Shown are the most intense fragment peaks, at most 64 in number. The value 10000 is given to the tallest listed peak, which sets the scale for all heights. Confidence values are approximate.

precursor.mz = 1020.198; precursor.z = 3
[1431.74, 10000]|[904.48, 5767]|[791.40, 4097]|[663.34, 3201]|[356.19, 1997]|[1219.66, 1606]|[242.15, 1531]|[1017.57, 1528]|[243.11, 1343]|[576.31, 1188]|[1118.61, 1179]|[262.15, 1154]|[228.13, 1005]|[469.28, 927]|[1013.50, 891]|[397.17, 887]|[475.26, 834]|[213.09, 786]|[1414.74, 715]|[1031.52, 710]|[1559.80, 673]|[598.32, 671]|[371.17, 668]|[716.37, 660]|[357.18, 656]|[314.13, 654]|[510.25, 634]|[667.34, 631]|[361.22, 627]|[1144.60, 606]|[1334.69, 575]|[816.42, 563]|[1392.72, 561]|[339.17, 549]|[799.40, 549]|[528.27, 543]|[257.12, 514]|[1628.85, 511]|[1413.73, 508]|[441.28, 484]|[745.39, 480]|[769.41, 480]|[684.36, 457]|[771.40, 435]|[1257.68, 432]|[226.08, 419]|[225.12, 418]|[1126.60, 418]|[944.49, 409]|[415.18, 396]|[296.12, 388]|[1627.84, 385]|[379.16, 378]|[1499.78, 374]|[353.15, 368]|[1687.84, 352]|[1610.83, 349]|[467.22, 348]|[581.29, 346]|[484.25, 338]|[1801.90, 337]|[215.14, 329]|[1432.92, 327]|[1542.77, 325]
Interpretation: LQNLEFAQSLLNQQPDTTIIQSTNVRS 99%
Molecular formula: C131H216N38O46; Matched intensity: 91%; Bond coverage: 24 of 26; From protein: Periplakin (PPL, A0A671V0I1); Observed mass: 3057.572 Da; Order not shown by the fragments: L1-Q2, R26-S27
Peaks accounted for: 213.09 (int(PD)); 215.14 (int(TI)); 225.12 (b2-NH3); 228.13 (int(NL)); 242.15 (b2); 243.11 (int(QN)); 257.12 (int(QQ)); 262.15 (y2); 296.12 (int(PDT-H2O)); 314.13 (int(PDT)); 339.17 (b3-NH3); 356.19 (b3); 357.18 (int(NLE)); 361.22 (y3); 371.17 (int(NQQ)); 415.18 (int(PDTT)); 441.28 (a4); 469.28 (b4); 475.26 (y4); 484.25 (int(LNQQ)); 528.27 (int(PDTTI)); 576.31 (y5); 581.29 (b5-NH3); 598.32 (b5); 663.34 (y6); 716.37 (y13²⁺); 745.39 (b6); 771.40 (y14-H2O²⁺); 791.40 (y7); 799.40 (b7-NH3); 816.42 (b7); 904.48 (y8); 944.49 (b8); 1013.50 (b9-H2O); 1017.57 (y9); 1031.52 (b9); 1118.61 (y10); 1126.60 (b10-H2O); 1144.60 (b10); 1219.66 (y11); 1257.68 (b11); 1334.69 (y12); 1413.73 (y13-H2O); 1414.74 (y13-H2O isotope); 1431.74 (y13); 1499.78 (b13); 1542.77 (y14-NH3); 1559.80 (y14); 1627.84 (b14); 1628.85 (b14 isotope); 1687.84 (y15); 1801.90 (y16)

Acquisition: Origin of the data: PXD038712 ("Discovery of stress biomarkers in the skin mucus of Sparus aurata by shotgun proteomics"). Source species: Sparus aurata. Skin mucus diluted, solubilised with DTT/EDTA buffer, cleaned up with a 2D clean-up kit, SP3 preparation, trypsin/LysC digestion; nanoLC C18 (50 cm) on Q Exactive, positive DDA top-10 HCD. Conditions of this sample: material: skin mucus; treatment: hypoxia. The protease here was trypsin. The instrument used was Q Exactive.